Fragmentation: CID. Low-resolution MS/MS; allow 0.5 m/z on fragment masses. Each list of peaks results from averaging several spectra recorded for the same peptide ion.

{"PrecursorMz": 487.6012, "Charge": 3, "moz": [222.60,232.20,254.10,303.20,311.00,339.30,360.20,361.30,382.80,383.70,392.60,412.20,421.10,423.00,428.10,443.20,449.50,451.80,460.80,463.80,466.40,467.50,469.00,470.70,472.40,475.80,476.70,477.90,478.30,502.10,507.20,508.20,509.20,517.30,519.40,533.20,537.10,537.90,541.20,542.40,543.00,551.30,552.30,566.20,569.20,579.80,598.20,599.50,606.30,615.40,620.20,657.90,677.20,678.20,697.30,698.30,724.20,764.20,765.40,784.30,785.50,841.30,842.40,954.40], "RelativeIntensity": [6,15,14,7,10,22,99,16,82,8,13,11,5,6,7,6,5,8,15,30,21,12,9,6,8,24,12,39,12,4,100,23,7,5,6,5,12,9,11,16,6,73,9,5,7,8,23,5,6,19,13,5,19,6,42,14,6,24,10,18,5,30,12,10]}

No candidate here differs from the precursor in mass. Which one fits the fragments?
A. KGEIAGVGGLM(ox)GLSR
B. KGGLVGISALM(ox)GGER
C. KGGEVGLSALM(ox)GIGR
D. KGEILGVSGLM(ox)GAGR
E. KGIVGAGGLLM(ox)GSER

D fits best. b and y ion matches: 2 for A, 6 for B, 3 for C, 26 for D and 2 for E.

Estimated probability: 0.99
Marked peaks: 303.20 -> y3, 360.20 -> y4, 507.20 -> y5, 254.10 -> y5++, 620.20 -> y6, 677.20 -> y7, 339.30 -> y7++, 764.20 -> y8, 382.80 -> y8++, 460.80 -> y10++, 517.30 -> y11++, 428.10 -> b4, 541.20 -> b5, 598.20 -> b6, 697.30 -> b7, 784.30 -> b8, 392.60 -> b8++, 841.30 -> b9, 421.10 -> b9++, 954.40 -> b10, 477.90 -> b10++, 551.30 -> b11++, 579.80 -> b12++, 615.40 -> b13++, 412.20 -> b9-H2O++, 542.40 -> b11-H2O++, 606.30 -> b13-H2O++, 361.30 -> y4 M+1, 508.20 -> y5 M+1, 678.20 -> y7 M+1, 698.30 -> b7 M+1, 842.40 -> b9 M+1